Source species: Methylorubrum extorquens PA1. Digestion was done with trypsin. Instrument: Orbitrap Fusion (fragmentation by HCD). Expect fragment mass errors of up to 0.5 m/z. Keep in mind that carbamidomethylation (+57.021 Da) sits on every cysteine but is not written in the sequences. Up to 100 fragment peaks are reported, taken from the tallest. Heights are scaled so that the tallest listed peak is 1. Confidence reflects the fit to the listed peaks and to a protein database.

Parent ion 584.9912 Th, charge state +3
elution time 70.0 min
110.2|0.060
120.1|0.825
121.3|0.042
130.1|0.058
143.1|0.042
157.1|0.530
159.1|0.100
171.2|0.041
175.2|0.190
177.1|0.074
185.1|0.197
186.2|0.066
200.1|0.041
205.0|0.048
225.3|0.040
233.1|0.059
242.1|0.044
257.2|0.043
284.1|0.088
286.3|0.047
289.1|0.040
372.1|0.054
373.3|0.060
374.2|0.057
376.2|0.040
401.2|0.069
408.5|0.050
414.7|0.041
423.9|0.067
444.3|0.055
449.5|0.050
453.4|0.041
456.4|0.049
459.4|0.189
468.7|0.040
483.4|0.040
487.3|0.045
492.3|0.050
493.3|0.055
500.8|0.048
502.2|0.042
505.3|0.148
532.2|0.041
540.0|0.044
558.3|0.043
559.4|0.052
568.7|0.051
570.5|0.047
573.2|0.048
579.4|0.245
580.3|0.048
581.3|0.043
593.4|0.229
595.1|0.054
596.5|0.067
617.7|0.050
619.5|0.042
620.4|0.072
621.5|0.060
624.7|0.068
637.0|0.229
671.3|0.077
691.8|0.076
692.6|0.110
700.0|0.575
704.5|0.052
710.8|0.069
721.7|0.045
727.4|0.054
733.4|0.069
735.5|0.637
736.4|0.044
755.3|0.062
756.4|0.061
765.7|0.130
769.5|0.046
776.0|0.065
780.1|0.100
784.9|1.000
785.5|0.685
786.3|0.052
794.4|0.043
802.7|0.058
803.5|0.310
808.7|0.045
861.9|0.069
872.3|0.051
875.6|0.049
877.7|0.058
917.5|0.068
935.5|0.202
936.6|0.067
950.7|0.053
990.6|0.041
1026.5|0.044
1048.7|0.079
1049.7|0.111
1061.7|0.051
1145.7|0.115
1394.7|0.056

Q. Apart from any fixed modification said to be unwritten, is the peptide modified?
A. Negative.

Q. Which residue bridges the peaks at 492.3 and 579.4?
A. It works out to 87.1, which fits serine (S) (residue mass 87.0).

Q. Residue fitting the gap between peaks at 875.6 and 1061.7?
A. Taking the difference yields 186.1, in agreement with tryptophan (W), residue mass 186.1.

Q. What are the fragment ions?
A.
mz,ion
175.2,y1
492.3,y4
579.4,y5
692.6,y6
935.5,y8
1048.7,y9
1145.7,y10
700.0,y12++
735.5,y13++
784.9,y14++
185.1,b2
284.1,b3
875.6,b9
1061.7,b10
459.4,y8-H2O++
157.1,a2 or y1-H2O
159.1,W immonium
580.3,y5 iso1
936.6,y8 iso1

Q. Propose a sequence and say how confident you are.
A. AIVAPRPIGWISAMDR
Estimated confidence: confident
Next best: none

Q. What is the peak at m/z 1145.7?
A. m/z 1145.7 is due to y10, that is, the last 10 residues (PIGWISAMDR), charge 1+.